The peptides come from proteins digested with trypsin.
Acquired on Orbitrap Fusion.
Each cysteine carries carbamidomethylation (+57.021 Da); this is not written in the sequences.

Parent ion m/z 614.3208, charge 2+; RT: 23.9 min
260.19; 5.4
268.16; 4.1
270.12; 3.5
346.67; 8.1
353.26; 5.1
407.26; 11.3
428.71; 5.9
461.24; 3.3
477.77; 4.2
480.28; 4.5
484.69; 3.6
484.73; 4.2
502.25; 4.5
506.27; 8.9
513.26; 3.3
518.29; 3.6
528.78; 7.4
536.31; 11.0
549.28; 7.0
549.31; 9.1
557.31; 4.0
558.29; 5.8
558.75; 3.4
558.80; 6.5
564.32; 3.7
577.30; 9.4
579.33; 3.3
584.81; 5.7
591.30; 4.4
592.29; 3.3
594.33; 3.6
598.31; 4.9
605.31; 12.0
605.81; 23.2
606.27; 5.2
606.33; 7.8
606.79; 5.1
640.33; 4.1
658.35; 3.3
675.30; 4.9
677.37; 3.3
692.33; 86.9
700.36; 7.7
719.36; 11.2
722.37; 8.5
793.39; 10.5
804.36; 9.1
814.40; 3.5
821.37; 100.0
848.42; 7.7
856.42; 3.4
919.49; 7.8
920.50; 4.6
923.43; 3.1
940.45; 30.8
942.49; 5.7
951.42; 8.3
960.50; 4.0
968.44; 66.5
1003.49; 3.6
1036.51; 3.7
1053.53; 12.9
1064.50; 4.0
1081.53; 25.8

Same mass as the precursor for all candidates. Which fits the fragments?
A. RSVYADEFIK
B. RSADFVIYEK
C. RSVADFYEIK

A

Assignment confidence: 99%
Fragment matches: {"260.19": "y2", "407.26": "y3", "536.31": "y4", "722.37": "y6", "506.27": "b4", "577.30": "b5", "692.33": "b6", "346.67": "b6(2+)", "821.37": "b7", "968.44": "b8", "484.73": "b8(2+)", "1081.53": "b9", "518.29": "y4-H2O", "1053.53": "y9-H2O", "675.30": "b6-NH3", "804.36": "b7-NH3", "951.42": "b8-NH3", "1064.50": "b9-NH3", "549.31": "a5", "940.45": "a8", "605.31": "p-H2O(2+)", "605.81": "p-NH3(2+)"}